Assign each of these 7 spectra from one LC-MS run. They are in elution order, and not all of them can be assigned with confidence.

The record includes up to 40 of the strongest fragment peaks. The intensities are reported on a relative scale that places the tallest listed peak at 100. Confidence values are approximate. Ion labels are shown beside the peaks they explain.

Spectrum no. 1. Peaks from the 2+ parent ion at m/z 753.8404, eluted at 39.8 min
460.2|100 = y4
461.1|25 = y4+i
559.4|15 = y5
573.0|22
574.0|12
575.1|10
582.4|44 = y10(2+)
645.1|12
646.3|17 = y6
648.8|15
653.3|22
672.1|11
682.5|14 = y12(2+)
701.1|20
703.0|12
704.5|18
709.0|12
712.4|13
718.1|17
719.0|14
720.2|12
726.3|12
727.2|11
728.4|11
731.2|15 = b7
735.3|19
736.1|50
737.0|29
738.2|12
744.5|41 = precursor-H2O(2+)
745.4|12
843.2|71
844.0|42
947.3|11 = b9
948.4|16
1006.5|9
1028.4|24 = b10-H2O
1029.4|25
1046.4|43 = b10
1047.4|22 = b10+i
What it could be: {"AAAEVC(cam)EESVPGMR isolated at M+1": "firm, 99%"}
Share of listed intensity explained: 41%
Measured neutral mass: 1505.666 Da (M+1 peak)
Residues whose order the peaks leave open: A3-E4, V5-E7, P11-R14

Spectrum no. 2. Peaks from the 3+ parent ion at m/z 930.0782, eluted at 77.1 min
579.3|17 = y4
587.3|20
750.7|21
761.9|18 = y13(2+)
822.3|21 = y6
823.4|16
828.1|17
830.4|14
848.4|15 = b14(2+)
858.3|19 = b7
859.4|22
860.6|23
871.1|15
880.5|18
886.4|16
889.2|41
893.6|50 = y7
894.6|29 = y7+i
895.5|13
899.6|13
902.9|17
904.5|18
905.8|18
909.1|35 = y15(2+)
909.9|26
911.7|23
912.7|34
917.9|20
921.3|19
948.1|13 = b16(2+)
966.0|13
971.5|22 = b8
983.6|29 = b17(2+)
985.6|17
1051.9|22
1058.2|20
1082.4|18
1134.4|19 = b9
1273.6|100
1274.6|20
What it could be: {"LSEVQDWLYMDGEEAQANEFQER isolated at M+1": "good, 90%"}
Share of listed intensity explained: 31%
Measured neutral mass: 2787.213 Da (M+1 peak)
Residues whose order the peaks leave open: L1-W7, D11-E14, A15-Q16, N18-E19, F20-R23

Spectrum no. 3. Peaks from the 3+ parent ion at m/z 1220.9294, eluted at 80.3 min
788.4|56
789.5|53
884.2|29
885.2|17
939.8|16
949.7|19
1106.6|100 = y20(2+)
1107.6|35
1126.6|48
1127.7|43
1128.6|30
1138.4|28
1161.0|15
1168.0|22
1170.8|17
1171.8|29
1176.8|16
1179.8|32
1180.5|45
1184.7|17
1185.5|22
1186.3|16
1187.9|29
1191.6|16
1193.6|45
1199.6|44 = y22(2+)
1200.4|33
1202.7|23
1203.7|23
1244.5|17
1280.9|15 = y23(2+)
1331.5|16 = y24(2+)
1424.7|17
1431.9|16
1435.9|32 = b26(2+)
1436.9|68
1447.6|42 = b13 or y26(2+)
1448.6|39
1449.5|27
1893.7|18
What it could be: {"TLIYSSTC(cam)ATYGEPDTMPIVETTPQIPIN(deam)PYGK isolated at M+2": "tentative, 55%", "TLIYSSTC(cam)ATYGEPDTMPIVETTPQIPINPYGK isolated at M+3": "speculative, 25%", "TLIYSSTC(cam)ATYGEPDTMPIVETTPQ(deam)IPINPYGK isolated at M+2": "speculative, 10%"}
The extra dalton could be deamidation or an isotope peak.
Measured neutral mass: 3659.766 Da (M+2 peak)

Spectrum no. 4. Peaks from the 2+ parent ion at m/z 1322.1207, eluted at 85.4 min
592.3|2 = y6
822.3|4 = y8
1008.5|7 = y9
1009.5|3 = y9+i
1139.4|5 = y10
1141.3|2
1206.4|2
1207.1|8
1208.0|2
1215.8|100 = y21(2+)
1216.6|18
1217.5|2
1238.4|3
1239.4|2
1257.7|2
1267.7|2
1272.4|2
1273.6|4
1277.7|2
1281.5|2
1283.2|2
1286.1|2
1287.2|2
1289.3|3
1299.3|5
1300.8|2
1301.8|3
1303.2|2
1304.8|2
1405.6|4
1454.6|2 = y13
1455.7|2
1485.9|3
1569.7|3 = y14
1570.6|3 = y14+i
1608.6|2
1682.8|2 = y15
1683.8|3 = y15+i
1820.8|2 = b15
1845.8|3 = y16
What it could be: {"LVPFNPEYLDESVMWTESSDVGK isolated at M+1": "good, 90%"}
Share of listed intensity explained: 61%
Measured neutral mass: 2642.227 Da (M+1 peak)
Residues whose order the peaks leave open: L1-V2, P3-E7, E11-V13, T16-E17, S18-K23

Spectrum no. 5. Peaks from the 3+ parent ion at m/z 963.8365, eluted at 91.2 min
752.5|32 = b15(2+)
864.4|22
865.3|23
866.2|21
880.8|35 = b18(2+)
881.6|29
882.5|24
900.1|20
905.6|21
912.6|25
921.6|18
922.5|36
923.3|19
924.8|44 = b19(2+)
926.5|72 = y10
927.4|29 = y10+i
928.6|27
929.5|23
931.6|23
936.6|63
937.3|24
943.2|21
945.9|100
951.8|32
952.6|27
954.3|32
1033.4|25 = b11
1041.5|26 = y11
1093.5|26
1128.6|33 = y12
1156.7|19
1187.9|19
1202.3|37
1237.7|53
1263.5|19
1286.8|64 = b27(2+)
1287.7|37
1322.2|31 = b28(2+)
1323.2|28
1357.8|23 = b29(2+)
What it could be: {"WAAAPGPAPDVPILFADASDPASLAAVAAR isolated at M+1": "tentative, 60%"}
Measured neutral mass: 2888.488 Da (M+1 peak)

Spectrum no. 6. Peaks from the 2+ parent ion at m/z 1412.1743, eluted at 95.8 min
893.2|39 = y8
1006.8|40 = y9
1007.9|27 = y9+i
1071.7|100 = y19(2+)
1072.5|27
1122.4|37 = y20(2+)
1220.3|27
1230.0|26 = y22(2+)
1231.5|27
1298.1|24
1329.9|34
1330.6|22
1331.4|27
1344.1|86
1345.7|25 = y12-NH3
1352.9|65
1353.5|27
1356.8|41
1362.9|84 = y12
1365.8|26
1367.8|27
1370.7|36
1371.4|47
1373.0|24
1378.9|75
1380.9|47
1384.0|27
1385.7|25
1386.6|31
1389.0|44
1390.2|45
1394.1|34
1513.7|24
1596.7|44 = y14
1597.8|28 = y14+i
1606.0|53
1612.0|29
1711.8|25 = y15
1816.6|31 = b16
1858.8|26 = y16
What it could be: {"TYVDTTPGEFDSFQDIINLYEGGIK isolated at M+1": "good, 90%"}
Share of listed intensity explained: 35%
Measured neutral mass: 2822.334 Da (M+1 peak)
Residues whose order the peaks leave open: T1-V3, D4-T5, P7-E9, S12-F13, Q14-I16, N18-K25

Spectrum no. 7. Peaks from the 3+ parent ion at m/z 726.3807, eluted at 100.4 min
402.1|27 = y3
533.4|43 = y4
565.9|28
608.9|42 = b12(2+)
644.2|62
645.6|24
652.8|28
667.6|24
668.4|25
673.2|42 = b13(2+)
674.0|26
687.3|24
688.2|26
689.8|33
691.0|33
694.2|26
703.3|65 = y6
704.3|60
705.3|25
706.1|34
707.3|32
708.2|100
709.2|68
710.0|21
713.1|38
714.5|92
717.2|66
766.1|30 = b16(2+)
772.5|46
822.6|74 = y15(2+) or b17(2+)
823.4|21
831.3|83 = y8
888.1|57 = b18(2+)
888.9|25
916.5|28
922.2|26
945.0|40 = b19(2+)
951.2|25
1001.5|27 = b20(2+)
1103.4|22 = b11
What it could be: {"SALM(ox)GGC(cam)LLALIEGAGLMLNR isolated at M+1": "good, 85%"}
Share of listed intensity explained: 34%
Measured neutral mass: 2176.120 Da (M+1 peak)
Residues whose order the peaks leave open: S1-L11, G14-A15

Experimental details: Cleaved with trypsin. Fragmented by CID. Fragment m/z values are accurate only to about 0.5.